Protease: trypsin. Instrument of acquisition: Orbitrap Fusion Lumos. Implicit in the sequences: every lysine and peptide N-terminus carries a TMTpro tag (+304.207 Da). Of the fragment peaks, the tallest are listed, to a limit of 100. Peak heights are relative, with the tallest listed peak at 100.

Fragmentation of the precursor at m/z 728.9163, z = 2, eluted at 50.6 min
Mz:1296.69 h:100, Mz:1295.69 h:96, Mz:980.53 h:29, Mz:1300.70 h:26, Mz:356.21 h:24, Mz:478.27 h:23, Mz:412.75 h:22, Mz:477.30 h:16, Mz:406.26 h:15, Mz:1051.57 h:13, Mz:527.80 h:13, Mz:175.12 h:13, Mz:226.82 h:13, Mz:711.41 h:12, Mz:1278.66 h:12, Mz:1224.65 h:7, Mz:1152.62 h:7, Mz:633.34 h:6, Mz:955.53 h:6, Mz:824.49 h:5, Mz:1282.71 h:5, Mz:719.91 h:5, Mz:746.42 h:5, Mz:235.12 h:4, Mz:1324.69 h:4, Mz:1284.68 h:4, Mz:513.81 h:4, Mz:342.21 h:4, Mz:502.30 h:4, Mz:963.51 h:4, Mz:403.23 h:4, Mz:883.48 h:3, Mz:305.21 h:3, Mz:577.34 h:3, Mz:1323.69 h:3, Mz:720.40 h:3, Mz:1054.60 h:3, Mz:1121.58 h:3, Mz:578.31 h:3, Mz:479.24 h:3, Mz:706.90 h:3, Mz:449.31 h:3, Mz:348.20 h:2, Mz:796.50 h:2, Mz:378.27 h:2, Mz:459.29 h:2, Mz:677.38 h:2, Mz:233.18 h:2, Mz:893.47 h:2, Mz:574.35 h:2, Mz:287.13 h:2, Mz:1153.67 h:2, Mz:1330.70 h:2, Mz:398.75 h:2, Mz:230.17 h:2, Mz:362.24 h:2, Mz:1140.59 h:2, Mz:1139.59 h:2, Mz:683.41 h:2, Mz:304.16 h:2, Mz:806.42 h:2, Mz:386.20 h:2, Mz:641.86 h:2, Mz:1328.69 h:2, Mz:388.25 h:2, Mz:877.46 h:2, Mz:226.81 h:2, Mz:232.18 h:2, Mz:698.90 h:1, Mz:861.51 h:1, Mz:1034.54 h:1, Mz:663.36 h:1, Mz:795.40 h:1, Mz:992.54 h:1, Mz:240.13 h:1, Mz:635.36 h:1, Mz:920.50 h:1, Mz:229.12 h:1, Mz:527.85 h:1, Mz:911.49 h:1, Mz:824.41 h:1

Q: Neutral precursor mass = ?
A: The calculation (m/z − 1.00728) × 2 returns 1455.818 Da.

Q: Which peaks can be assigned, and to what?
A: y_1 +R 175.12; y_2 +E 304.16; y_3 +V 403.23; y_4 +V 502.30; y_5 +M 633.34; y_6 +I 746.42; y_7 +H 883.48; y_8 +P 980.53; y_9 +A 1051.57; b_1 +T 406.26; b_2 +A 477.30; b_3 +P 574.35; b_4 +H 711.41; b_5 +I 824.49; b_5^2 412.75; b_6 +M 955.53; b_6^2 478.27; b_7 +V 1054.60; b_7^2 527.80; b_8 +V 1153.67; b_8^2 577.34; b_9 +E 1282.71; b_9^2 641.86; y_2-17 287.13; y_3-17 386.20; y_8-17 963.51; y_9-17 1034.54; b_2-18 459.29; a_1 378.27; a_2 449.31; a_4 683.41; a_5 796.50; precursor-18^2 719.91; precursor-17^2 720.40; int. PHI 348.20; int. PHIM 479.24; int. PHIMV 578.31; int. PHIMVV 677.38; whole tag 305.21

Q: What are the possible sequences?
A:
* TAPHIMVVER	very high

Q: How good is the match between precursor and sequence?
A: m/z calculated: 728.9169. Resulting error: -0.8 ppm.

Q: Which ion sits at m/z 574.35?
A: The peak at m/z 574.35 is b_3: the first 3 residues (TAP), charge 1+.

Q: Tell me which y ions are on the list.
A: y1, y2, y3, y4, y5, y6, y7, y8 and y9.

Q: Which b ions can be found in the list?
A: b1, b2, b3, b4, b5, b6, b7, b8 and b9.